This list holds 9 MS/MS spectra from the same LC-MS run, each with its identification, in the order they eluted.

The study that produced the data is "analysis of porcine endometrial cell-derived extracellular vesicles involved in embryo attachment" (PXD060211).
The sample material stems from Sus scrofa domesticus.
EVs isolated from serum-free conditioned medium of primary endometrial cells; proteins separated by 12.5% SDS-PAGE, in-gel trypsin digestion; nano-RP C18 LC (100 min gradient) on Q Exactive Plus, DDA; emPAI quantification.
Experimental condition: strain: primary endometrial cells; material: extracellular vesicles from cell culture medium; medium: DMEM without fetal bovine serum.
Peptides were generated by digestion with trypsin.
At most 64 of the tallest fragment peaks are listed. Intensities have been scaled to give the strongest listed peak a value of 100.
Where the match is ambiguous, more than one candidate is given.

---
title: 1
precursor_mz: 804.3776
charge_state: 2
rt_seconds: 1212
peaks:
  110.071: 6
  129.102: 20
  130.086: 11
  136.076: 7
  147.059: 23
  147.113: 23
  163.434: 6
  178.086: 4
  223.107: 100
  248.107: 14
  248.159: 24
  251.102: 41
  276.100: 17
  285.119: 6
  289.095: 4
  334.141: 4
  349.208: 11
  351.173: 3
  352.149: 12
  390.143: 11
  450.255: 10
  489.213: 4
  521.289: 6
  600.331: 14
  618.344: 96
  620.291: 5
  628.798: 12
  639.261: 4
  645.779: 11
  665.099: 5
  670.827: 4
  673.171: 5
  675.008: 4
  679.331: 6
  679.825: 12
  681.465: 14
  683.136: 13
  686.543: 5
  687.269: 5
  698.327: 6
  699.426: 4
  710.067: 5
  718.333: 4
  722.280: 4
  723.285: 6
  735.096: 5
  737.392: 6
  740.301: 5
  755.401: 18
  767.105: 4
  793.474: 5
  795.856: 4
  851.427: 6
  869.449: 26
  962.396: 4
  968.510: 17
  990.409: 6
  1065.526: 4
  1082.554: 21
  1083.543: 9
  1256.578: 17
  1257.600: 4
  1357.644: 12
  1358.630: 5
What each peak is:
* 147.113 = y(1)
* 248.159 = y(2)
* 349.208 = y(3)
* 450.255 = y(4)
* 521.289 = y(5)
* 618.344 = y(6)
* 755.401 = y(7)
* 869.449 = y(8)
* 968.510 = y(9)
* 1082.554 = y(10)
* 628.798 = y(11)++
* 1357.644 = y(12)
* 679.331 = y(12)++
* 251.102 = b(2)
* 352.149 = b(3)
* 990.409 = b(8)
* 129.102 = y(1)-H2O
* 130.086 = y(1)-NH3
* 600.331 = y(6)-H2O
* 737.392 = y(7)-H2O
* 851.427 = y(8)-H2O
* 1065.526 = y(10)-NH3
* 620.291 = y(11)-NH3++
* 334.141 = b(3)-H2O
* 722.280 = b(6)-NH3
* 223.107 = a(2)
* 795.856 = prec-NH3++
* 248.107 = int TC[+71.0371]-CO
* 276.100 = int TC[+71.0371]
* 289.095 = int C[+71.0371]N
* 390.143 = int TC[+71.0371]N
* 489.213 = int TC[+71.0371]NV
* 110.071 = imm(H)
* 136.076 = imm(Y)
Likeliest peptide: SYTC[+71.0371]NVNHPATTTK [90%]
Neutral mass: 1606.741 Da

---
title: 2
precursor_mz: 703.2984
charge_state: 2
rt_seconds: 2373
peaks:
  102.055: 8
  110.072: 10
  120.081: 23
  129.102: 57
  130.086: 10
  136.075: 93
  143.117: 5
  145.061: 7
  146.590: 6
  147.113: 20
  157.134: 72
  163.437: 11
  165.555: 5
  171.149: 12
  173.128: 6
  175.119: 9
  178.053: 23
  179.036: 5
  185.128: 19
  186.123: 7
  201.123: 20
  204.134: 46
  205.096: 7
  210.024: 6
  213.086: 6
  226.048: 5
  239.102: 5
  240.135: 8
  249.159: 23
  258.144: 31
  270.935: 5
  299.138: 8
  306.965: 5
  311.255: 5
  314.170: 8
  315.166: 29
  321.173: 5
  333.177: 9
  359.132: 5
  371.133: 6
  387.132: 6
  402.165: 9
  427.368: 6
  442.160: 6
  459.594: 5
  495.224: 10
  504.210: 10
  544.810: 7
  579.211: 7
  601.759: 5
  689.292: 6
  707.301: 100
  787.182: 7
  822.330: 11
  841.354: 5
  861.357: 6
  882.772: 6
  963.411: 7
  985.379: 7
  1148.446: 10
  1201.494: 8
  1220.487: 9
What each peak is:
* 147.113 = y(1)
* 321.173 = y(3)
* 495.224 = y(4)
* 707.301 = y(6)
* 822.330 = y(7)
* 1148.446 = y(9)
* 145.061 = b(2)
* 258.144 = b(3)
* 129.102 = y(1)-H2O
* 130.086 = y(1)-NH3
* 689.292 = y(6)-H2O
* 240.135 = b(3)-H2O
* 387.132 = int PDC[+71.0371]
* 442.160 = int YYD
* 136.075 = imm(Y)
Likeliest peptide: SGIYYDPDC[+71.0371]SSK [90%]
Neutral mass: 1404.582 Da

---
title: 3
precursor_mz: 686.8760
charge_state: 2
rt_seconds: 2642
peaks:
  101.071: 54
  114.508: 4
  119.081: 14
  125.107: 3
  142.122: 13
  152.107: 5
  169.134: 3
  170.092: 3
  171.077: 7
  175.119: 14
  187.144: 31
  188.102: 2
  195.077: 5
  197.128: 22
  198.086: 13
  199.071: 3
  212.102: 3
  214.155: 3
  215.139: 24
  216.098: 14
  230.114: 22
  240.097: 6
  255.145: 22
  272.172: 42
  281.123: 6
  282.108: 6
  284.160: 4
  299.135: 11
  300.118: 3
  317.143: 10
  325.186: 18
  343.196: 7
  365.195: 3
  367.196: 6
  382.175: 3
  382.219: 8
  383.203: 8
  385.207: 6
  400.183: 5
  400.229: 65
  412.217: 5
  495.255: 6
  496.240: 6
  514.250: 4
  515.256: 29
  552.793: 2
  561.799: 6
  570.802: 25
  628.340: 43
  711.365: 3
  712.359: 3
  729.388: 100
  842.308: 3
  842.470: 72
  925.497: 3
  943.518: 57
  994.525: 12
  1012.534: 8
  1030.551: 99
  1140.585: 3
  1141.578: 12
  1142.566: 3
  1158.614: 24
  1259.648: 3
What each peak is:
* 175.119 = y(1)
* 272.172 = y(2)
* 400.229 = y(3)
* 515.256 = y(4)
* 628.340 = y(5)
* 729.388 = y(6)
* 365.195 = y(6)++
* 842.470 = y(7)
* 943.518 = y(8)
* 1030.551 = y(9)
* 1158.614 = y(10)
* 1259.648 = y(11)
* 215.139 = b(2)
* 343.196 = b(3)
* 255.145 = y(2)-NH3
* 382.219 = y(3)-H2O
* 383.203 = y(3)-NH3
* 712.359 = y(6)-NH3
* 1012.534 = y(9)-H2O
* 1141.578 = y(10)-NH3
* 570.802 = y(10)-H2O++
* 197.128 = b(2)-H2O
* 325.186 = b(3)-H2O
* 412.217 = b(4)-H2O
* 514.250 = b(5)-NH3
* 187.144 = a(2)
* 188.102 = int QS-CO
* 198.086 = int QS-H2O
* 212.102 = int TQ-H2O
* 216.098 = int QS
* 230.114 = int TQ
* 299.135 = int TQS-H2O
* 317.143 = int TQS
* 101.071 = imm(Q)
Likeliest peptide: LTQSTLTLDQPR [99%]
Mass error: +1.2 ppm; Intensity explained: 85%; Neutral mass: 1371.737 Da

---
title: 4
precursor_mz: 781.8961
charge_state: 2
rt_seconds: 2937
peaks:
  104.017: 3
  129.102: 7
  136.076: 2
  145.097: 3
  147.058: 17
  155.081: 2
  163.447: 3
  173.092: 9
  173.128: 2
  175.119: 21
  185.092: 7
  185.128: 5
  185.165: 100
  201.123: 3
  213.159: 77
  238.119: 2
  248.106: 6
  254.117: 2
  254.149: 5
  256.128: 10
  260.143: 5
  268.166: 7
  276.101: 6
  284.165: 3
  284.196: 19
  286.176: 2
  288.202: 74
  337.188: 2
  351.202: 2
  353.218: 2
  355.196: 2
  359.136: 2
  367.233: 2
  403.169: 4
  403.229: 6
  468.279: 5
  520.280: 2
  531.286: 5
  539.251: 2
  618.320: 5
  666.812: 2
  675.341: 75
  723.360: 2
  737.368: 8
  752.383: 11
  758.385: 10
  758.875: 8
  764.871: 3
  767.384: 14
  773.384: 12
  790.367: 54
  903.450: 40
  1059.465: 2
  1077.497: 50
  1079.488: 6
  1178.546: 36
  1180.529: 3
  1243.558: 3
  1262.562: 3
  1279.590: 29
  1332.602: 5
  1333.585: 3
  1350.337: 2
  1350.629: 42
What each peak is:
* 175.119 = y(1)
* 288.202 = y(2)
* 403.229 = y(3)
* 531.286 = y(4)
* 618.320 = y(5)
* 675.341 = y(6)
* 790.367 = y(7)
* 903.450 = y(8)
* 1077.497 = y(9)
* 539.251 = y(9)++
* 1178.546 = y(10)
* 1279.590 = y(11)
* 1350.629 = y(12)
* 213.159 = b(2)
* 284.196 = b(3)
* 1262.562 = y(11)-NH3
* 666.812 = y(12)-H2O++
* 723.360 = y(13)-H2O++
* 367.233 = b(4)-H2O
* 468.279 = b(5)-H2O
* 185.165 = a(2)
* 773.384 = prec-NH3++
* 145.097 = int AT-CO
* 155.081 = int AT-H2O
* 173.092 = int AT
* 185.128 = int IA
* 248.106 = int TC[+71.0371]-CO
* 268.166 = int IAT-H2O
* 276.101 = int TC[+71.0371]
* 286.176 = int IAT
Likeliest peptide: VIATTC[+71.0371]LDGSQDLR [90%]
Neutral mass: 1561.778 Da

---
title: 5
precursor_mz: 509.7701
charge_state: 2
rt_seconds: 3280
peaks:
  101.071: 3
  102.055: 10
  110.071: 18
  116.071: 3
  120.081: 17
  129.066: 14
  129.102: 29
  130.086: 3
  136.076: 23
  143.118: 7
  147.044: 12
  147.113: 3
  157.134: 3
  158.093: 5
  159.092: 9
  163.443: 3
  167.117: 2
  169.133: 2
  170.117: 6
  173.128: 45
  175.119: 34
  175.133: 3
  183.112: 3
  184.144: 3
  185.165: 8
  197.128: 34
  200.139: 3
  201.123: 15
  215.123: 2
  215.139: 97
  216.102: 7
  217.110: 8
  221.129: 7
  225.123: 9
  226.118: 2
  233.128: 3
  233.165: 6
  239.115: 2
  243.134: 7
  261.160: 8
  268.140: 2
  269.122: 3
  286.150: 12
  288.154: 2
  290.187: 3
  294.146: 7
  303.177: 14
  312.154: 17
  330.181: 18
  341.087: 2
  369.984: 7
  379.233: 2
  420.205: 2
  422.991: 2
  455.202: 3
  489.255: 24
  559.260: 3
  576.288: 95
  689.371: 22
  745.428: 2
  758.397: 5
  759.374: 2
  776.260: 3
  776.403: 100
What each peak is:
* 175.119 = y(1)
* 303.177 = y(2)
* 489.255 = y(3)
* 576.288 = y(4)
* 689.371 = y(5)
* 776.403 = y(6)
* 243.134 = b(2)
* 158.093 = y(1)-NH3
* 286.150 = y(2)-NH3
* 559.260 = y(4)-NH3
* 758.397 = y(6)-H2O
* 759.374 = y(6)-NH3
* 225.123 = b(2)-H2O
* 312.154 = b(3)-H2O
* 102.055 = a(1)
* 215.139 = a(2)
* 173.128 = int IS-CO
* 183.112 = int IS-H2O
* 201.123 = int IS
* 288.154 = int SLS
* 101.071 = imm(Q)
* 159.092 = imm(W)
Likeliest peptide: EISLSWQR [99%]
Mass error: +1.3 ppm; Intensity explained: 64%; Neutral mass: 1017.526 Da

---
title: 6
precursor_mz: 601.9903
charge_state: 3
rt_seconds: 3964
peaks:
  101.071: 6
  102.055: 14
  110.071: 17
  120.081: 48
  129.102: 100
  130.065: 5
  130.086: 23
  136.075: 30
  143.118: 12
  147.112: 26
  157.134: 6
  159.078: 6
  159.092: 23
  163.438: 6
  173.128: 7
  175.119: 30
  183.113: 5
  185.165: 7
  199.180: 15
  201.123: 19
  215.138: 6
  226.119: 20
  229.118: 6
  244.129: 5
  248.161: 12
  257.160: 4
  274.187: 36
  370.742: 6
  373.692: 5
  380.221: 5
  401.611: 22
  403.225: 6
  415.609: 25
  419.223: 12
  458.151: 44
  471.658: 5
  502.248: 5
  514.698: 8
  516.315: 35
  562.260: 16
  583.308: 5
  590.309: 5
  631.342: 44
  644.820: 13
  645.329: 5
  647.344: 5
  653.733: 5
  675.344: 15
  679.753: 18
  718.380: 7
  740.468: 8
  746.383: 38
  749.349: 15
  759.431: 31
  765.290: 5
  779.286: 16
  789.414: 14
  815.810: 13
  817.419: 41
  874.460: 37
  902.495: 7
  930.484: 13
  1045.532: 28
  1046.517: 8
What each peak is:
* 175.119 = y(1)
* 274.187 = y(2)
* 403.225 = y(3)
* 516.315 = y(4)
* 631.342 = y(5)
* 759.431 = y(6)
* 380.221 = y(6)++
* 874.460 = y(7)
* 562.260 = b(4)
* 675.344 = b(5)
* 746.383 = b(6)
* 373.692 = b(6)++
* 817.419 = b(7)
* 1045.532 = b(9)
* 644.820 = b(11)++
* 257.160 = y(2)-NH3
* 201.123 = int LD-CO
* 229.118 = int LD
* 244.129 = int DK
* 102.055 = imm(E)
* 120.081 = imm(F)
Likeliest peptide: FREELAALDKDIEVR [99%]
Mass error: -2.0 ppm; Intensity explained: 44%; Neutral mass: 1802.949 Da

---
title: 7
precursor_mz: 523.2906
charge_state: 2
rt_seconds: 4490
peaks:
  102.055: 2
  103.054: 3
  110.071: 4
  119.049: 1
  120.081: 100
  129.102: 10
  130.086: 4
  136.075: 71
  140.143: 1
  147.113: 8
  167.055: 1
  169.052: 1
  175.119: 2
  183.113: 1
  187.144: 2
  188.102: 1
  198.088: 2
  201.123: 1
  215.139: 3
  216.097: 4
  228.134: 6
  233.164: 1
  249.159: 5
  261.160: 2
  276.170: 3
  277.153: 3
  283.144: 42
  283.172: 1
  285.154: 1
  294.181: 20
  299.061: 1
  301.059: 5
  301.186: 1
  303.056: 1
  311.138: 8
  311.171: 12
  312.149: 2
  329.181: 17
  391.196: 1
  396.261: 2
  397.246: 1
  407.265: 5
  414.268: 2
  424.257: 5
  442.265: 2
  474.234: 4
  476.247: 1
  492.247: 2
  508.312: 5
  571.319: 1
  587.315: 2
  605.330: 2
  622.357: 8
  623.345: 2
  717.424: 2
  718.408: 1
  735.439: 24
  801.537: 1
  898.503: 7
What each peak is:
* 147.113 = y(1)
* 294.181 = y(2)
* 407.265 = y(3)
* 508.312 = y(4)
* 622.357 = y(5)
* 735.439 = y(6)
* 898.503 = y(7)
* 311.138 = b(2)
* 129.102 = y(1)-H2O
* 130.086 = y(1)-NH3
* 276.170 = y(2)-H2O
* 277.153 = y(2)-NH3
* 605.330 = y(5)-NH3
* 717.424 = y(6)-H2O
* 718.408 = y(6)-NH3
* 283.144 = a(2)
* 187.144 = int TI-CO
* 188.102 = int NT-CO
* 198.088 = int NT-H2O
* 215.139 = int TI
* 216.097 = int NT
* 228.134 = int LN
* 233.164 = int IF-CO
* 261.160 = int IF
* 311.171 = int LNT-H2O
* 329.181 = int LNT
* 391.196 = int YLN
* 442.265 = int LNTI
* 476.247 = int NTIF
* 492.247 = int YLNT
* 120.081 = imm(F)
* 136.075 = imm(Y)
Likeliest peptide: FYLNTIFK [99%]
Mass error: +2.1 ppm; Intensity explained: 87%; Neutral mass: 1044.567 Da

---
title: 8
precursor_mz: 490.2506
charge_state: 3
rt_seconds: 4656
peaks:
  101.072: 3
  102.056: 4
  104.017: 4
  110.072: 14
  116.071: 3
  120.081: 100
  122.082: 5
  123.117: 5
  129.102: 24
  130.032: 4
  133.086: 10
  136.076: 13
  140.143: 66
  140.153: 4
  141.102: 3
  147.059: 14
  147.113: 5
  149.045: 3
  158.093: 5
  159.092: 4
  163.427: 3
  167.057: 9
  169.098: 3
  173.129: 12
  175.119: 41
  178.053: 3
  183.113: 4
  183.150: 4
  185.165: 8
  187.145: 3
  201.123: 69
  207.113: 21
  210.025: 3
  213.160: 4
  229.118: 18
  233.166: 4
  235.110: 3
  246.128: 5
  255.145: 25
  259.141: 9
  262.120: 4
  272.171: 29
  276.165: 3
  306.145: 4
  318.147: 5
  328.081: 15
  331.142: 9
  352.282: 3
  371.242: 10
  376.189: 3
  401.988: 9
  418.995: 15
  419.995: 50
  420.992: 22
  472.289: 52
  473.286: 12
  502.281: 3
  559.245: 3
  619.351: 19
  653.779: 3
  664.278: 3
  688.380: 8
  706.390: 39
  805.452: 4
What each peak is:
* 175.119 = y(1)
* 272.171 = y(2)
* 371.242 = y(3)
* 472.289 = y(4)
* 619.351 = y(5)
* 706.390 = y(6)
* 805.452 = y(7)
* 229.118 = b(2)
* 376.189 = b(3)
* 664.278 = b(5)
* 158.093 = y(1)-NH3
* 255.145 = y(2)-NH3
* 688.380 = y(6)-H2O
* 201.123 = a(2)
* 207.113 = int SF-CO
* 235.110 = int SF
* 262.120 = int FN
* 120.081 = imm(F)
Likeliest peptide: DLFNC[+71.0371]VSFTVPR [90%]
Neutral mass: 1467.730 Da

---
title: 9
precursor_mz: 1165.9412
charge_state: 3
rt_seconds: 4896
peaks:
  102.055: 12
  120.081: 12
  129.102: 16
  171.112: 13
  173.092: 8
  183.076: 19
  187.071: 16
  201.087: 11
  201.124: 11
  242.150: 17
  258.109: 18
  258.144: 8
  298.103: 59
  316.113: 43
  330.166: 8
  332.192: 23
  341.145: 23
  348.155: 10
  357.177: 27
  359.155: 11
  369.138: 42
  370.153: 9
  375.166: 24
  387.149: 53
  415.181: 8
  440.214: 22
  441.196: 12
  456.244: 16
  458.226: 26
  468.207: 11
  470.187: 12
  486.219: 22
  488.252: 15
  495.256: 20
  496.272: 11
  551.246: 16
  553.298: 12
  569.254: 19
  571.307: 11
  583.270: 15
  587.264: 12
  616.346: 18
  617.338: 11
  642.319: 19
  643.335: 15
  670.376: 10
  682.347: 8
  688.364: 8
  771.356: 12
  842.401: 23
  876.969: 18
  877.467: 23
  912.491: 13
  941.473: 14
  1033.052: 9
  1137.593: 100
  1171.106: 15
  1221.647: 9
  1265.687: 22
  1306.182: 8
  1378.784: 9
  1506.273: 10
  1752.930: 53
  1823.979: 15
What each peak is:
* 332.192 = y(3)
* 495.256 = y(4)
* 642.319 = y(5)
* 771.356 = y(6)
* 842.401 = y(7)
* 941.473 = y(8)
* 1137.593 = y(10)
* 1265.687 = y(11)
* 1378.784 = y(12)
* 1752.930 = y(15)
* 876.969 = y(15)++
* 1823.979 = y(16)
* 912.491 = y(16)++
* 1033.052 = y(19)++
* 1171.106 = y(21)++
* 201.087 = b(2)
* 316.113 = b(3)
* 387.149 = b(4)
* 486.219 = b(5)
* 587.264 = b(6)
* 129.102 = y(1)-H2O
* 258.144 = y(2)-NH3
* 183.076 = b(2)-H2O
* 298.103 = b(3)-H2O
* 369.138 = b(4)-H2O
* 468.207 = b(5)-H2O
* 569.254 = b(6)-H2O
* 682.347 = b(7)-H2O
* 102.055 = a(1)
* 173.092 = a(2)
* 359.155 = a(4)
* 458.226 = a(5)
* 171.112 = int AV
* 187.071 = int AD
* 201.124 = int VT
* 242.150 = int AGL
* 258.109 = int ADA
* 330.166 = int TLD
* 348.155 = int FEA
* 357.177 = int ADAV
* 375.166 = int PYN
* 488.252 = int PYNL
* 496.272 = int PVVAE
* 616.346 = int PYNLK
* 120.081 = imm(F)
* 877.467 = y(15)++ isotope
Likeliest peptide: EADAVTLDAGLVFEAGLAPYNLKPVVAEFYGQK [99%]
Mass error: +1.3 ppm; Intensity explained: 81%; Neutral mass: 3494.802 Da